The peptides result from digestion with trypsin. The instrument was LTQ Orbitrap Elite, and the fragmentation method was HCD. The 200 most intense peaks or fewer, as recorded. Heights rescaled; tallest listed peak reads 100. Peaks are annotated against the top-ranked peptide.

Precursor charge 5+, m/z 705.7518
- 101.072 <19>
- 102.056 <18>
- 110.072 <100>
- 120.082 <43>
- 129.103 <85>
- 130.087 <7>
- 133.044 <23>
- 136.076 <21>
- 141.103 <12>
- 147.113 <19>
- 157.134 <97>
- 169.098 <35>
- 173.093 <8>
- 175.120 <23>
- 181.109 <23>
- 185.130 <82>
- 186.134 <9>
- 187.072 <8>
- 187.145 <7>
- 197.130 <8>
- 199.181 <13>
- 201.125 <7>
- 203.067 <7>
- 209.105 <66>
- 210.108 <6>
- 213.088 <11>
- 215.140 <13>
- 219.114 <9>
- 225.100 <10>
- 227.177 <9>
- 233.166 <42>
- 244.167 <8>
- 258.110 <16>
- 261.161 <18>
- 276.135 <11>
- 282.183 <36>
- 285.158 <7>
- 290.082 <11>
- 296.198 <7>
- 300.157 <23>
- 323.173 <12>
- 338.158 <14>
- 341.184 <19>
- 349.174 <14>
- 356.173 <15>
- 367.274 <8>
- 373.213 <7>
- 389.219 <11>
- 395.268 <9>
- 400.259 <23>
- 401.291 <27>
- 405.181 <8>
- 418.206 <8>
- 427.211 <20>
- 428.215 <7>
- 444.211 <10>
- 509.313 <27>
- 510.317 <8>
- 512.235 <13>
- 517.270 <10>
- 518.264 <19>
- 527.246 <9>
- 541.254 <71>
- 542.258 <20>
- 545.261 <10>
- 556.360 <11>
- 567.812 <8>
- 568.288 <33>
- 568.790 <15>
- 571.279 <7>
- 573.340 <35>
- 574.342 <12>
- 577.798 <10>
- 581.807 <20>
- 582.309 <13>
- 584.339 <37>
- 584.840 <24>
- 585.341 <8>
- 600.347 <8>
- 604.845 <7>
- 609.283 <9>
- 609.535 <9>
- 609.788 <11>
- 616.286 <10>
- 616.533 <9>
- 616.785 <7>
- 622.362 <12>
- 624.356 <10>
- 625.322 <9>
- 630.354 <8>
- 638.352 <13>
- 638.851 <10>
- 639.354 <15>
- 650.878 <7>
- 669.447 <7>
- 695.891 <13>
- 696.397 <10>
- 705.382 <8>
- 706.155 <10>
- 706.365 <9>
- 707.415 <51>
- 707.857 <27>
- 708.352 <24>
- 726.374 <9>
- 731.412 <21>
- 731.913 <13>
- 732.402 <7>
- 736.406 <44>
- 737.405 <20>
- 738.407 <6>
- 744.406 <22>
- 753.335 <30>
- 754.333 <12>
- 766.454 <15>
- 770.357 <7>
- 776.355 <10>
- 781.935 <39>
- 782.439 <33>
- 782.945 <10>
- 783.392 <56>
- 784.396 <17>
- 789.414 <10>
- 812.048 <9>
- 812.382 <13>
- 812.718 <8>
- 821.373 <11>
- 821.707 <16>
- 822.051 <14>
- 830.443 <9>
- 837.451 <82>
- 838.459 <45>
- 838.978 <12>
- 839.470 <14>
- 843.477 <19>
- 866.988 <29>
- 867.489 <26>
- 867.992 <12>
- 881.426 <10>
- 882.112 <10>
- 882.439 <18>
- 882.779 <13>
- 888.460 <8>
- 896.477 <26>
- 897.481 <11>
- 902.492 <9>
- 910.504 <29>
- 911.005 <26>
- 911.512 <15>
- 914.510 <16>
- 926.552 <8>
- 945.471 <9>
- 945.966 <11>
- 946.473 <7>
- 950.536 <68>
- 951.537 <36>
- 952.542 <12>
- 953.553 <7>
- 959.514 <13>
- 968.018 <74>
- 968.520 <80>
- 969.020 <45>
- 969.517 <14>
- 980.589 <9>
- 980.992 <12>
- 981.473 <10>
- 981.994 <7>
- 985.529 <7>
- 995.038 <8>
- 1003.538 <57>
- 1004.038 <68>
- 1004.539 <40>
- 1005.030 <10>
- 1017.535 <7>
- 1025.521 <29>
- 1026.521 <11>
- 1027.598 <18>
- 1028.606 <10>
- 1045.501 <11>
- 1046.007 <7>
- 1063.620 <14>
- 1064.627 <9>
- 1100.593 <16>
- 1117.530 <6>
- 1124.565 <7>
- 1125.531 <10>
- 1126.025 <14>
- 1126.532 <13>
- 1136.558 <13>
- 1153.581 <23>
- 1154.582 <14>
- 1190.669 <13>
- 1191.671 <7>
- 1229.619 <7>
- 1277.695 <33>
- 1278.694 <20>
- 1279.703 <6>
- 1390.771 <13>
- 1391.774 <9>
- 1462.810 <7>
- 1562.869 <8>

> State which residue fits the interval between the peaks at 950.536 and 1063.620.
Spacing 113.084 -> leucine or isoleucine (L/I), residue mass 113.084.

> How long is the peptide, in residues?
Residues: 31.

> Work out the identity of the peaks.
102.056: imm E | 110.072: imm H | 120.082: imm F | 133.044: imm C(cam) | 136.076: imm Y | 175.120: y1 | 181.109: a2 | 209.105: b2 | 210.108: b2 13C | 282.183: int(PAL) | 338.158: b3-H2O | 341.184: int(PDK) | 356.173: b3 | 395.268: int(PALI) | 401.291: y3 | 427.211: b4 | 428.215: b4 13C | 541.254: b5 | 542.258: b5 13C | 573.340: y5 | 574.342: y5 13C | 581.807: b11 2+ | 582.309: b11 2+ 13C | 622.362: int(PDKPAL) | 638.352: b12 2+ | 638.851: b12 2+ 13C | 639.354: b12 2+ 13C2 | 736.406: y6 | 737.405: y6 13C | 738.407: y6 13C2 | 753.335: b7 | 754.333: b7 13C | 821.373: b22 3+ | 821.707: b22 3+ 13C | 830.443: y14 2+ | 837.451: y7 | 838.459: y7 13C | 839.470: y7 13C2 | 881.426: b8 | 882.112: y23 3+ | 882.439: y23 3+ 13C | 882.779: y23 3+ 13C2 | 945.471: y16 2+ | 945.966: y16 2+ 13C | 946.473: y16 2+ 13C2 | 950.536: y8 | 951.537: y8 13C | 952.542: y8 13C2 | 953.553: y8 13C3 | 980.992: y17 2+ | 1045.501: y18 2+ | 1046.007: y18 2+ 13C | 1063.620: y9 | 1064.627: y9 13C | 1125.531: y19 2+ | 1126.025: y19 2+ 13C | 1126.532: y19 2+ 13C2 | 1229.619: y21-H2O 2+

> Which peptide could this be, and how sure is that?
HAFANPDKPALIC[+57.0215]EADDEKDSHILTYGDLLR 0.99